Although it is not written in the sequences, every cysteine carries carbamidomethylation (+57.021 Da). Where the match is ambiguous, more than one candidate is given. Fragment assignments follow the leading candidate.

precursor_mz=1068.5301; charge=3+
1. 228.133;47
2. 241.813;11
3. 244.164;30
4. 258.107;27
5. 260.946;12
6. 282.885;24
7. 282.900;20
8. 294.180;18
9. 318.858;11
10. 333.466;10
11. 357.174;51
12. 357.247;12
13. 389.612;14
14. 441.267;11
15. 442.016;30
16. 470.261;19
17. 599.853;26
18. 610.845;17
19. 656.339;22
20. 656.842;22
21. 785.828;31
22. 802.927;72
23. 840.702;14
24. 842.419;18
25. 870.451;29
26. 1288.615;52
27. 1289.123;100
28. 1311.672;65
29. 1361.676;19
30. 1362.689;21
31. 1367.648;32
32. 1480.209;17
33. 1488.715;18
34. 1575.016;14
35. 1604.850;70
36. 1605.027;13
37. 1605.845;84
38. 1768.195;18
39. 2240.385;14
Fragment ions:
y2 +PK: 244.164
y3 +L: 357.247
y8: 870.451
y12: 1311.672
y12(2+): 656.339
y15 +PPV: 1604.850
y15(2+): 802.927
y24(2+): 1288.615
y26(2+) +SA: 1367.648
y28(2+) +EL: 1488.715
b2 +VQ: 228.133
b3 +E: 357.174
b4 +L: 470.261
y28-17(2+): 1480.209
internal-QE: 258.107
internal-PPV: 294.180
y12(2+) 13C: 656.842
y24(2+) 13C: 1289.123
y15 13C: 1605.845
Best hit: VQELSAPDEEQANSTPPVPESKPSEAELPK
Estimated confidence: 90%
PTMs: none
Calculated monoisotopic mass: 3202.5517 Da
Bond coverage: 9 of 29
From protein: Protein FAM83H-like (fam83ha, A0A671XJY7)
Observed mass: 3202.568 Da
Residues the ladder does not order: V1-Q2, S5-A6, P7-T15, P16-V18, P19-K22, P23-E27, P29-K30

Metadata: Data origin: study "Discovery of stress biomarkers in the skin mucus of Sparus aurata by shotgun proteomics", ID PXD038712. The biological source of the sample is Sparus aurata. Sample details: material: skin mucus; treatment: hypoxia. Proteolytic enzyme: trypsin. The mass spectrometer was Q Exactive.